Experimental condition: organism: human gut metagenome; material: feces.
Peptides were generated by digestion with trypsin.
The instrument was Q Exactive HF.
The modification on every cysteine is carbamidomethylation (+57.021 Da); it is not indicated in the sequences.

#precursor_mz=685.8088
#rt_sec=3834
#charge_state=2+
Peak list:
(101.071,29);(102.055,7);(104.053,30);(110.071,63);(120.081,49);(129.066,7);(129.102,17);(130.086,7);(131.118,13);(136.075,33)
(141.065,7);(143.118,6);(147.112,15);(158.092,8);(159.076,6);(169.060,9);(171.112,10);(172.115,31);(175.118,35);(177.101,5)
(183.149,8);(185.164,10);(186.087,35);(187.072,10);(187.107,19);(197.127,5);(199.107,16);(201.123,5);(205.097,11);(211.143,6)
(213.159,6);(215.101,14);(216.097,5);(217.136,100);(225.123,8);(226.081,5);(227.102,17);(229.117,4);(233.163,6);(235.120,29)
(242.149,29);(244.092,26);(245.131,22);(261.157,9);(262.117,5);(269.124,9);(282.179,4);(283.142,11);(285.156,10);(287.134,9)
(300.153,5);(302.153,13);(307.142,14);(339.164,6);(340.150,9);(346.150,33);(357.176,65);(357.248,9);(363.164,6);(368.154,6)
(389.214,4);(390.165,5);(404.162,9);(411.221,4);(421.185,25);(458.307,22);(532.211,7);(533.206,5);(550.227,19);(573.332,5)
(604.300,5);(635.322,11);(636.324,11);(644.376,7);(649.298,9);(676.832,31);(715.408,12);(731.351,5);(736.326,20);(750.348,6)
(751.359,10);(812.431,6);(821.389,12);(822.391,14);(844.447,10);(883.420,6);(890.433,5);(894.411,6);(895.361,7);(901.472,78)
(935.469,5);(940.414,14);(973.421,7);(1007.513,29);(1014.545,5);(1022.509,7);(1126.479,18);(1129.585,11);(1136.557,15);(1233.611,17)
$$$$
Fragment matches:
m/z 102.06: Imm-E
m/z 104.05: Imm-M
m/z 120.08: Imm-F
m/z 129.10: y1-H2O+
m/z 130.09: y1-NH3+
m/z 147.11: y1+
m/z 217.14: a2+
m/z 226.08: int. GEG-H2O
m/z 244.09: int. GEG
m/z 245.13: b2+
m/z 300.15: int. LGE
m/z 302.15: b3+
m/z 307.14: y2+
m/z 357.18: int. LGEG
m/z 404.16: y3-NH3+
m/z 421.19: y3+
m/z 532.21: y4-H2O+
m/z 533.21: y4-NH3+
m/z 550.23: y4+
m/z 649.30: y5+
m/z 736.33: y6+
m/z 821.39: b8+
m/z 940.41: y8+
m/z 1126.48: y10+
Sequence: MLGEGFSVENCK - 0.99
Modifications: only the fixed ones | Monoisotopic mass: 1369.6006 Da | Matched intensity: 34% | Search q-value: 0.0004